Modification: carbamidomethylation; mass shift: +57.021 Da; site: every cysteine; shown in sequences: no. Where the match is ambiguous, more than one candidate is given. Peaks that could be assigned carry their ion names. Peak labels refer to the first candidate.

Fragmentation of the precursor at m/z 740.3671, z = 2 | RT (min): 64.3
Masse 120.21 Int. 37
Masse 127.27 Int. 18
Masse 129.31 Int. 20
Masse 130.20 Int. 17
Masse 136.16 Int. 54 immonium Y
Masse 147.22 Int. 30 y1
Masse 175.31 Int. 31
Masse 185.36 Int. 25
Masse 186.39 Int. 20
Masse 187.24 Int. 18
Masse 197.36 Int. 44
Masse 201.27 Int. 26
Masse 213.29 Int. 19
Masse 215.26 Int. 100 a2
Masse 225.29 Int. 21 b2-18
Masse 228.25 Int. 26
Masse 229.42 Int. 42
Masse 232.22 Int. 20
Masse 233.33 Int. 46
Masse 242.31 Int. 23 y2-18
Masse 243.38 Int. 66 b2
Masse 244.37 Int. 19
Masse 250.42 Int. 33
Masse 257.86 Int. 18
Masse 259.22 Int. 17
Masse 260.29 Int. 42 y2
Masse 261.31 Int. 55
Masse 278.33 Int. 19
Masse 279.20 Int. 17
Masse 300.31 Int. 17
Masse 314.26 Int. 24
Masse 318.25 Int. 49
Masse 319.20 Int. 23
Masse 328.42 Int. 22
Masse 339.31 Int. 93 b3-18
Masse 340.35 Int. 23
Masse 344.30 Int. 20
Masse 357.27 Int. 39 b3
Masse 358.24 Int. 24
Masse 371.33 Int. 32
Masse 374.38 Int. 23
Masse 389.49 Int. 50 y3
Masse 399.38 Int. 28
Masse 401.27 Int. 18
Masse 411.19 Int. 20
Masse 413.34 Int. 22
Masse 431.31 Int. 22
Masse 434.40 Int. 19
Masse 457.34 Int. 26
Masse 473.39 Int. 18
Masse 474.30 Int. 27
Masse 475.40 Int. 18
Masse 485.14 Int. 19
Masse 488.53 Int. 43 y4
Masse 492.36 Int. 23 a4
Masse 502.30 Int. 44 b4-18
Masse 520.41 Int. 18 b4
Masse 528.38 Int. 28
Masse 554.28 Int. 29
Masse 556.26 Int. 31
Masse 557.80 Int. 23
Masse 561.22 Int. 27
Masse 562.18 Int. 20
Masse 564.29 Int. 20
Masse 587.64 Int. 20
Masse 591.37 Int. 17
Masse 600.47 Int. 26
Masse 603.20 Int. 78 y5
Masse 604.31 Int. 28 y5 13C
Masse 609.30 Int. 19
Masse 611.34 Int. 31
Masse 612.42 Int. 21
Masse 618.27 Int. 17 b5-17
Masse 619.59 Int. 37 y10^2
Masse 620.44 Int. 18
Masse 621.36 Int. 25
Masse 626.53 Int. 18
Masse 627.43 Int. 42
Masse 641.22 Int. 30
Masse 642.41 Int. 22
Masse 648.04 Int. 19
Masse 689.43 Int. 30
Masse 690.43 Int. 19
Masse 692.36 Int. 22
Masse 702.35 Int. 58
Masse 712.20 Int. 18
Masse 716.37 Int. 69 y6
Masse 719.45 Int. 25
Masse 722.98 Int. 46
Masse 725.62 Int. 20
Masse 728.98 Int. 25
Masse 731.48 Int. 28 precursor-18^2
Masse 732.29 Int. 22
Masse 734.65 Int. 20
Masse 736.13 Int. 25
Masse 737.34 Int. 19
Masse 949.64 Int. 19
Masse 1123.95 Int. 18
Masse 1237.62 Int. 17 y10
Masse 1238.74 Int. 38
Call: ELNYDELDVELK
Probability: 0.99
Mods: none
Chemical formula: C65H102N14O25
Monoisotopic mass: 1478.7141 Da
Error: +3.8 ppm
Matched intensity: 32%
Bonds covered: 9 of 11
Protein's organism: Mus musculus

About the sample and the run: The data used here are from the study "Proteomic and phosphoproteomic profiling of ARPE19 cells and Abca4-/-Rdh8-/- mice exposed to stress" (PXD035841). The study covers Homo sapiens and Mus musculus. Sample conditions: genotype: Abca4-/-Rdh8-/- double knockout; material: retina. The enzyme used for digestion was trypsin. The instrument in this experiment was Orbitrap Fusion Lumos; ions were fragmented by HCD. Low-resolution MS/MS; allow 0.5 m/z on fragment masses.